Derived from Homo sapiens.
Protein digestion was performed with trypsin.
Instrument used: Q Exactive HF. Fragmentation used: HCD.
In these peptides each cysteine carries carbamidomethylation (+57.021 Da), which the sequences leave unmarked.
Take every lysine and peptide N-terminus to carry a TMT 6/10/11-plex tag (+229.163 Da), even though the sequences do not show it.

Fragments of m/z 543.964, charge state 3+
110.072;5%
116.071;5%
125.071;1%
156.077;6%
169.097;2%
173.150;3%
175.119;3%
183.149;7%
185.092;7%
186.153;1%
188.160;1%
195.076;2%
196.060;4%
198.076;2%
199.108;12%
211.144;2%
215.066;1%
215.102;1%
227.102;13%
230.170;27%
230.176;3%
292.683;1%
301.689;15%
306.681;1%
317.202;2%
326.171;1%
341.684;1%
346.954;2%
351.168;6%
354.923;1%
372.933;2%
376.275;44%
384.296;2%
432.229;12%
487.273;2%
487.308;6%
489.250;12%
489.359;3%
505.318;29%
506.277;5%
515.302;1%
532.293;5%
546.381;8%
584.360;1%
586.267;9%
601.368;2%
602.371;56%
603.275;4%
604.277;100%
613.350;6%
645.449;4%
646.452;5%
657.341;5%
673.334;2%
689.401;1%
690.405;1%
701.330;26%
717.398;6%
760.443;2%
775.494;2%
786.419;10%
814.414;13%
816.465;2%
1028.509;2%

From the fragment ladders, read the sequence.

At charge 3+, a precursor m/z of 543.964 gives a neutral mass of 1628.870 Da.

The y ladder begins at 19.018 (water plus a proton) and is read from the C-terminus:
y1 376.275: +357.257 = K(+229.16)
y2 505.318: +129.043 = E
y3 602.371: +97.053 = P
y4 717.398: +115.027 = D
y5 816.465: +99.067 = V
Beyond the last y ion, up to the whole peptide (MH+): 813.41 = unidentified residues

For the b series, read from the N-terminus and start from a proton (1.007):
b1 317.202: +316.195 = S with the terminal +229.16
b2 432.229: +115.027 = D
b3 489.250: +57.021 = G
b4 604.277: +115.027 = D
b5 701.330: +97.053 = P
b6 814.414: +113.084 = L/I
b8 1028.509: +214.095 = tentatively D + V, order unknown
Gap from the last b ion to MH+ - H2O: 583.36 = unidentified residues

Match = SDGDPIVDPEK, mass (calc.) = 1628.866 Da. Note that the steps do not separate L from I.

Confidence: 0.99
Assigned peaks: 183.15 (internal-PI-CO), 199.11 (internal-PE-CO), 211.14 (internal-PI), 215.10 (internal-VD), 227.10 (internal-PE), 230.17 (intact tag), 292.68 (y3-H2O^2+), 301.69 (y3^2+), 317.20 (b1), 326.17 (internal-DPI), 376.28 (y1), 432.23 (b2), 487.31 (y2-H2O), 489.25 (b3), 505.32 (y2), 584.36 (y3-H2O), 586.27 (b4-H2O), 602.37 (y3), 604.28 (b4), 657.34 (y10^2+), 673.33 (a5), 701.33 (b5), 717.40 (y4), 786.42 (a6), 814.41 (b6), 816.47 (y5), 1028.51 (b8)